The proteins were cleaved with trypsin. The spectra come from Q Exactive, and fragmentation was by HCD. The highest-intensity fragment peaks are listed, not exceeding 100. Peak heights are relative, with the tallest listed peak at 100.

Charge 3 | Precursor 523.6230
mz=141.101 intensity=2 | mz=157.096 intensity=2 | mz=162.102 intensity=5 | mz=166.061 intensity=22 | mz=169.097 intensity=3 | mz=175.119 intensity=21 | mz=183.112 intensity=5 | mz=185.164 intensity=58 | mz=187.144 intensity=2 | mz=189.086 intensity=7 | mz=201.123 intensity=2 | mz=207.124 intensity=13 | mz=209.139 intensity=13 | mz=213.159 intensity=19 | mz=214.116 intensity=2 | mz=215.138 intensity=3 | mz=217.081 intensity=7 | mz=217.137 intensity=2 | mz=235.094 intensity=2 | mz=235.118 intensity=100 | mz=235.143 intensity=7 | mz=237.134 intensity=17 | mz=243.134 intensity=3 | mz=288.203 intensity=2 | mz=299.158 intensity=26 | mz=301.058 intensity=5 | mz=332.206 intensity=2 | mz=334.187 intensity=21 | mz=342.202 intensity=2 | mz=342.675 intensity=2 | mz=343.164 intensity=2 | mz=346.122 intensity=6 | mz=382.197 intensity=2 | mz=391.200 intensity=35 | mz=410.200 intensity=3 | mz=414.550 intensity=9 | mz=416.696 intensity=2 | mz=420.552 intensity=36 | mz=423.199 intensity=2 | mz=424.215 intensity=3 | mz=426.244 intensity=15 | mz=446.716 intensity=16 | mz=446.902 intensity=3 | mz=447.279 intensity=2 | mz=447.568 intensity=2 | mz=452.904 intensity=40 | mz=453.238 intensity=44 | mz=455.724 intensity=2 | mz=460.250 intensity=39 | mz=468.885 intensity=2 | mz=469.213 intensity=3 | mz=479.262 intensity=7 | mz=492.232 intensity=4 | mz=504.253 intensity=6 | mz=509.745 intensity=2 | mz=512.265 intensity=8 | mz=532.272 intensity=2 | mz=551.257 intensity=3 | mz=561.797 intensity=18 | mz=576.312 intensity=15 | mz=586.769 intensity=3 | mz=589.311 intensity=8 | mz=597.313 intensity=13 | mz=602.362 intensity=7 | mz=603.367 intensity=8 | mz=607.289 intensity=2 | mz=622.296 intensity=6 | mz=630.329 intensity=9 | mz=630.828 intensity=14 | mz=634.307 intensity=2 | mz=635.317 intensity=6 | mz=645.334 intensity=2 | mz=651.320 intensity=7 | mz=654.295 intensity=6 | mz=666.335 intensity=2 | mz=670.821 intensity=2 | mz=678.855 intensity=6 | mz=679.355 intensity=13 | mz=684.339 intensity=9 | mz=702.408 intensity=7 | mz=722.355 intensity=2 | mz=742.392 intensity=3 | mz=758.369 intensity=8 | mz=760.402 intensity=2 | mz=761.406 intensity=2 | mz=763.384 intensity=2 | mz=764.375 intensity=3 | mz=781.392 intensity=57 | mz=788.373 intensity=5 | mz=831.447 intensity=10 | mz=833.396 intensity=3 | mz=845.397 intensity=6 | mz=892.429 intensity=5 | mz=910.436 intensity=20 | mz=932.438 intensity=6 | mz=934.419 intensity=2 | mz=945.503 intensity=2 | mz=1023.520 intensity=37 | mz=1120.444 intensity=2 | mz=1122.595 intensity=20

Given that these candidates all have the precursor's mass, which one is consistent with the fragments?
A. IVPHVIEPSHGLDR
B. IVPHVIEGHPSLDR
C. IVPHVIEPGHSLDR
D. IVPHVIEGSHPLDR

Candidate A, IVPHVIEPSHGLDR.

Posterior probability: 99%
Matched peaks: 175.12 y1, 185.16 a2, 207.12 PH-CO internal, 209.14 HV-CO internal, 213.16 b2, 215.14 IE-CO internal, 235.12 PH internal, 237.13 HV internal, 243.13 IE internal, 299.16 y5++, 334.19 VPH internal, 342.20 VIE internal, 342.68 y6++, 382.20 y7-H2O++, 391.20 y7++, 420.55 y11+++, 423.20 HGLD internal, 446.72 y8-H2O++, 452.90 y12+++, 453.24 y12+++ isotope, 455.72 y8++, 460.25 y4, 479.26 HVIE internal, 512.27 y9++, 561.80 y10++, 576.31 PHVIE internal, 597.31 y5, 630.33 y11++, 630.83 y11++ isotope, 666.34 y6-H2O, 678.86 y12++, 684.34 y6, 763.38 y7-H2O, 764.38 y7-NH3, 781.39 y7, 892.43 y8-H2O, 910.44 y8, 1023.52 y9, 1122.60 y10